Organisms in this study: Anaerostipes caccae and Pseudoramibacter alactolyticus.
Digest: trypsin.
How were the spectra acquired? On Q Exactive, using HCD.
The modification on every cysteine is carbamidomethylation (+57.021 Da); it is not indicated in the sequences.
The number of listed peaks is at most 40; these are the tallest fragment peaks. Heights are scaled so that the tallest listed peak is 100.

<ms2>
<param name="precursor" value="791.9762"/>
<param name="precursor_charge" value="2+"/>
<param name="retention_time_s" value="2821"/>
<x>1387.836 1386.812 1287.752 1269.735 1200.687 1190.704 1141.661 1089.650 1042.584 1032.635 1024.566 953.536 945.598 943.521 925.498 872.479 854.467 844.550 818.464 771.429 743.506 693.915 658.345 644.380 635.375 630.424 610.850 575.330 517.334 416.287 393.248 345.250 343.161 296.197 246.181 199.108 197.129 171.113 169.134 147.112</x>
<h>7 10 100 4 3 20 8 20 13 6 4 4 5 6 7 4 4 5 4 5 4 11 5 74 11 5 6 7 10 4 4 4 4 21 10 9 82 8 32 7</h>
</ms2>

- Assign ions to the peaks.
  147.112 y1, 169.134 a2, 171.113 internal AV, 197.129 b2, 199.108 internal PT, 246.181 y2, 296.197 b3, 343.161 internal PTGS, 345.250 y3, 393.248 b4, 416.287 y4, 517.334 y5, 630.424 y6, 635.375 y13-H2O²⁺, 644.380 y13²⁺, 693.915 y14²⁺, 743.506 y7, 844.550 y8, 945.598 y9, 953.536 b10, 1032.635 y10, 1089.650 y11, 1190.704 y12, 1269.735 y13-H2O, 1287.752 y13, 1386.812 y14

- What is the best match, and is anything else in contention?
  VPVPTGSTTLLTAVVK (0.99)

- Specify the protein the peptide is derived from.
  Glyceraldehyde-3-phosphate dehydrogenase (gap, B0MGD3, Anaerostipes caccae), residues 253 to 268.

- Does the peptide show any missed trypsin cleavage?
  None were missed.